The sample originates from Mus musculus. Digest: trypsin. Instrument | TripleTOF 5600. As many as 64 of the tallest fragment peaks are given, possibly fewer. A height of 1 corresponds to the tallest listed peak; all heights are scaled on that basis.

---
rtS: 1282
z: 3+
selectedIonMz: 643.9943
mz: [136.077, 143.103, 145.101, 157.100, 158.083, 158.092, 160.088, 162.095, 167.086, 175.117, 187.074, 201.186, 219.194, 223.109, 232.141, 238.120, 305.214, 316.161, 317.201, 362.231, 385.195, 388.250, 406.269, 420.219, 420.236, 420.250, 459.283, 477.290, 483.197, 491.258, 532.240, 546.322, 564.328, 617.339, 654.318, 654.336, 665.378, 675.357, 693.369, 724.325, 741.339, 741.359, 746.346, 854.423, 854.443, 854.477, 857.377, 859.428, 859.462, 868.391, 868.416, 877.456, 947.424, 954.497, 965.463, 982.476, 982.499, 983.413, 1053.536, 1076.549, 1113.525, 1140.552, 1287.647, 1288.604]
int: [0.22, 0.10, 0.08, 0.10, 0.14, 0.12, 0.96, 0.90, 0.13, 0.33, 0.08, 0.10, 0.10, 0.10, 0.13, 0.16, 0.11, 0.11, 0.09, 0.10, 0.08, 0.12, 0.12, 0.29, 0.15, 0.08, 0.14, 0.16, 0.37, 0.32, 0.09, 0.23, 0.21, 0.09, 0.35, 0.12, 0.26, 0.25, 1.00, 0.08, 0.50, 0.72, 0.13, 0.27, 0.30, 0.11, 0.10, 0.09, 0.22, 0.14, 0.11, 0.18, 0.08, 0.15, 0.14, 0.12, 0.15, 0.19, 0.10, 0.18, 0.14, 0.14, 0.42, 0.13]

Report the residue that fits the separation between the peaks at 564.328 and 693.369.
The residue mass of glutamate (E) is 129.043, which matches the gap of 129.041.

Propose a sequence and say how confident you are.
[iTRAQ8plex]-TASEPSAQLSYASTGR [99%]

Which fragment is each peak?
175.117 = y1, 232.141 = y2, 420.219 = y4, 491.258 = y5, 654.318 = y6, 741.359 = y7, 854.443 = y8, 982.499 = y9, 1053.536 = y10, 1140.552 = y11, 477.290 = b2, 564.328 = b3, 693.369 = b4, 877.456 = b6, 1076.549 = b8, 158.092 = y1-NH3, 316.161 = y3-NH3, 724.325 = y7-NH3, 965.463 = y9-NH3, 459.283 = b2-H2O, 546.322 = b3-H2O, 675.357 = b4-H2O, 859.462 = b6-H2O, 665.378 = a4, 136.077 = immonium Y, 305.214 = cleaved tag